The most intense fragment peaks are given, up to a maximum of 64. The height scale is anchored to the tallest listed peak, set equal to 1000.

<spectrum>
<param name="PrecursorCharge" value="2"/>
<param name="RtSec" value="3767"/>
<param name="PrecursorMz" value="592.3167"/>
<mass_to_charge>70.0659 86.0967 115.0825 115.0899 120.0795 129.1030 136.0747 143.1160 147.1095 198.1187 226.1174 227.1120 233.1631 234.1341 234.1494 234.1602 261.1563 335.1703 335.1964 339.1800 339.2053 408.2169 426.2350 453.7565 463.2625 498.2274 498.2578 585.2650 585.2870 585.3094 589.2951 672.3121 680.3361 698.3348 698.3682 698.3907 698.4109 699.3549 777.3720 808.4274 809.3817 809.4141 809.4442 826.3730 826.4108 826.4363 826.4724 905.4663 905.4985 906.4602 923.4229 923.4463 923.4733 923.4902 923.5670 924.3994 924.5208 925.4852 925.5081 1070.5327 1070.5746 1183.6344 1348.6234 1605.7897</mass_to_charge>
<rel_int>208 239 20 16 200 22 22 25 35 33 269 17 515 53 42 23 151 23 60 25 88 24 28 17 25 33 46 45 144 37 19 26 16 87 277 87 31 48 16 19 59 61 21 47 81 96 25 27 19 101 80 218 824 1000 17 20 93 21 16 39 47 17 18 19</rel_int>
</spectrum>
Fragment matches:
| m/z | ion |
|---|---|
| 147.11 | y1 |
| 234.15 | y2 |
| 335.20 | y3 |
| 498.26 | y4 |
| 585.29 | y5 |
| 698.37 | y6 |
| 826.44 | y7 |
| 923.49 | y8 |
| 1070.53 | y9 |
| 261.16 | b2 |
| 129.10 | y1-H2O |
| 680.34 | y6-H2O |
| 808.43 | y7-H2O |
| 809.41 | y7-NH3 |
| 905.47 | y8-H2O |
| 906.46 | y8-NH3 |
| 233.16 | a2 |
| 1183.63 | precursor |
| 226.12 | int. PQ |
| 339.21 | int. PQL |
| 426.24 | int. PQLS |
| 589.30 | int. PQLSY |
| 70.07 | P immonium |
| 86.10 | L/I immonium |
| 120.08 | F immonium |
| 136.07 | Y immonium |
Proposed sequence: IFPQLSYTSK, 0.99
Modifications: none
Elemental formula: C56H86N12O16
Precursor mass error: -8.1 ppm
Explained intensity: 62%
Bond coverage: 9 of 9
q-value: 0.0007
From protein: Large ribosomal subunit protein uL16 (rplP, A5VLJ8)
Protein positions: 68-77

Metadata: Sample details: organism: Lactobacillus reuteri; strain: ATCC 23272; material: cell pellet; time: 60 h growth; medium: MRS broth, anaerobic. Digestion of the proteins employed trypsin. The peptides were measured on TripleTOF 5600.